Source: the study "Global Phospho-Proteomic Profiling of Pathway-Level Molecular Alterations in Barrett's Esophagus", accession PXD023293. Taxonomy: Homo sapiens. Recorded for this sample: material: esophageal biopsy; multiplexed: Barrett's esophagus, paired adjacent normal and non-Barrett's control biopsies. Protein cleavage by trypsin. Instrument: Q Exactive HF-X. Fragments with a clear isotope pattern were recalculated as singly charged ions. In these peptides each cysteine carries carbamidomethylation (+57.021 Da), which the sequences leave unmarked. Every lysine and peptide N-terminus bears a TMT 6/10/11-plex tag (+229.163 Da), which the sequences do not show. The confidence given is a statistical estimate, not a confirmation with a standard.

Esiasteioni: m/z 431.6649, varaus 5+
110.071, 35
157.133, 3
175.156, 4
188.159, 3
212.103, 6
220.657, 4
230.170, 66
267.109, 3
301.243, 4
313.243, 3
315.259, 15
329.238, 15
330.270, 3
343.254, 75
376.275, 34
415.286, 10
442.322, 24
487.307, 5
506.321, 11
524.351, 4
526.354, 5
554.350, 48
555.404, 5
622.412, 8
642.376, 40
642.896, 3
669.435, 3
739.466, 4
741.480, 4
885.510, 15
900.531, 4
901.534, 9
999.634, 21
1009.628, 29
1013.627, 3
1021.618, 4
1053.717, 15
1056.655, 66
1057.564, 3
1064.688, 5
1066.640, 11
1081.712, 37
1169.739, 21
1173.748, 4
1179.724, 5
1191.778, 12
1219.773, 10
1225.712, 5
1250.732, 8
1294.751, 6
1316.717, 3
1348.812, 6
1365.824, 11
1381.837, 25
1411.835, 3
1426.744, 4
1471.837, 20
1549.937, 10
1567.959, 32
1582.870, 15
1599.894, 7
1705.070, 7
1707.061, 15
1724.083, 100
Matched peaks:
669.435: y3+ +HKR
885.510: y5+ +SE
1057.564: y7+ +GD
1471.837: y9+ +GK
1599.894: y10+ +Q
329.238: b1+ +V
442.322: b2+ +L
555.404: b3+ +L
1582.870: y10-NH3+
301.243: a1+
110.071: imm(H)
230.170: whole tag
Top hit: VLLQGKGDSEHKR
Certainty: 90%
Molecular formula: C86[13C]12H167N24[15N]3O26
Monoisotopic mass: 2153.2889 Da
Precursor error: -0.4 ppm
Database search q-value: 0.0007
Species: Homo sapiens
Measured neutral mass: 2153.288 Da